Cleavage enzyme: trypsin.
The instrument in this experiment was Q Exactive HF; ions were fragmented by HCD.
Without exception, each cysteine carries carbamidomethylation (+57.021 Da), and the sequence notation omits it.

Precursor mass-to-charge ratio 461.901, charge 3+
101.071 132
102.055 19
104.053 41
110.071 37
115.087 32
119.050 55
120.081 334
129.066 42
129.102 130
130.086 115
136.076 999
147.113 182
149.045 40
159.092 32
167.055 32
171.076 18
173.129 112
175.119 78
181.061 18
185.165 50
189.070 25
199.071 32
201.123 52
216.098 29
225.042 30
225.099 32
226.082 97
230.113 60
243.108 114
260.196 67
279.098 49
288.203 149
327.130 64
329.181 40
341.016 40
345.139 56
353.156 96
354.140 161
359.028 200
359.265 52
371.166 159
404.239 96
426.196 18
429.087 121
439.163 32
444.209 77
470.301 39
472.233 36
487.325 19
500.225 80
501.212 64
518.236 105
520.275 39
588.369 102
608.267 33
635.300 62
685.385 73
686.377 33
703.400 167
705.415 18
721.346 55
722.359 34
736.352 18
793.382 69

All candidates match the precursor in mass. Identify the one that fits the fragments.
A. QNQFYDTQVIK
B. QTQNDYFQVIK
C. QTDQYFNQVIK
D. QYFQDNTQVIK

A

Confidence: secure, 99%
Annotated peaks: 101.071 a1; 120.081 F immonium; 129.102 y1-18; 130.086 y1-17; 136.076 Y immonium; 147.113 y1; 225.099 b2-18; 226.082 b2-17; 230.113 internal-TQ; 243.108 b2; 260.196 y2; 279.098 internal-YD; 327.130 internal-DTQ-18; 329.181 internal-TQV; 345.139 internal-DTQ; 353.156 b3-18; 354.140 b3-17; 359.265 y3; 371.166 b3; 444.209 internal-DTQV; 470.301 y4-17; 487.325 y4; 500.225 b4-18; 501.212 b4-17; 518.236 b4; 588.369 y5; 685.385 y6-18; 686.377 y6-17; 703.400 y6